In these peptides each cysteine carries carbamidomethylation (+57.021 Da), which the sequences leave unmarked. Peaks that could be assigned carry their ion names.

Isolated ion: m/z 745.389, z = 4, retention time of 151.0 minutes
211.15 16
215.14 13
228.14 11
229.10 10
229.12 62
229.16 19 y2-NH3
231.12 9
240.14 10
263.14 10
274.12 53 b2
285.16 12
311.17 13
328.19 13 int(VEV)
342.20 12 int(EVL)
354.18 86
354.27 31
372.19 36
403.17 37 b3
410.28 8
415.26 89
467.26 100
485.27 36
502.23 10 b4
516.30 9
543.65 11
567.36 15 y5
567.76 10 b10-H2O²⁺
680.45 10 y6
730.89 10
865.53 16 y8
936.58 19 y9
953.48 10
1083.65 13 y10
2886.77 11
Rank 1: [+43.0058]-MVEVLAEEAHVVTPMSEFAGQIHAIVK
Estimated confidence: doubtful
Competing matches: nothing close
Measured neutral mass: 2977.527 Da

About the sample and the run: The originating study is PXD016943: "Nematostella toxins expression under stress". The biological material was derived from Nematostella vectensis. The study asks how abiotic stress affects venom (toxin) production in the sea anemone Nematostella vectensis from populations along a latitudinal cline. For proteomics, female polyps from a Massachusetts and a North Carolina population were exposed to a combined stress (heat, salinity, UV) or kept at control conditions, and their proteomes were compared by label-free quantification, with control and stress samples run in pairs and technical triplicates. The protease here was trypsin. Acquisition: HCD on Q Exactive.